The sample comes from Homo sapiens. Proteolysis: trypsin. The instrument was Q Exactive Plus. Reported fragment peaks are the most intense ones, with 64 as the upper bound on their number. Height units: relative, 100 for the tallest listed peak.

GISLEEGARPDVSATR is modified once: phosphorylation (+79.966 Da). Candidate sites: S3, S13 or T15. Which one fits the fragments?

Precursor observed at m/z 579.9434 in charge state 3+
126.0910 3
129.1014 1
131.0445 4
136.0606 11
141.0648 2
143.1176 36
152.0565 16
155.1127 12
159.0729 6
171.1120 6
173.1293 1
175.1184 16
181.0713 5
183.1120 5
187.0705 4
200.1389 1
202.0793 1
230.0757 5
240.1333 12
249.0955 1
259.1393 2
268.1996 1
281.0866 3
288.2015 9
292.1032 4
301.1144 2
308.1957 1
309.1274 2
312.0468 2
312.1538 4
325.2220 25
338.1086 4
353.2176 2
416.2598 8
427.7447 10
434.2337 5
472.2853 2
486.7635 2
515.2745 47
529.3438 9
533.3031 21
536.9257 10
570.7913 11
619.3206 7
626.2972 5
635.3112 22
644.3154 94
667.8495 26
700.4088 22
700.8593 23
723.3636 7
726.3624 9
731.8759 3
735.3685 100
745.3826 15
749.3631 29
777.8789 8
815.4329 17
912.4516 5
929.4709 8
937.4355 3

Fits S3, not S13: y10(2+) at 515.2745, y12(2+) at 644.3154 and y13(2+) at 700.8593. It is S3, and not T15, that fits y10(2+) at 515.2745, y12(2+) at 644.3154 and y13(2+) at 700.8593. Position of the modification: S3. Written out: GIS[+79.9663]LEEGARPDVSATR.

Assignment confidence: high
Labelled peaks: 143.1176 is a2; 171.1120 is b2; 175.1184 is y1; 187.0705 is EG internal; 240.1333 is b3-H3PO4; 259.1393 is y2-NH3; 281.0866 is IS[+79.9663] internal; 312.1538 is PDV internal; 338.1086 is b3; 353.2176 is b4-H3PO4; 434.2337 is y4; 486.7635 is y9(2+); 515.2745 is y10(2+); 533.3031 is y5; 570.7913 is y11-H2O(2+); 635.3112 is y12-H2O(2+); 644.3154 is y12(2+); 700.8593 is y13(2+); 735.3685 is y14-H3PO4(2+); 745.3826 is y7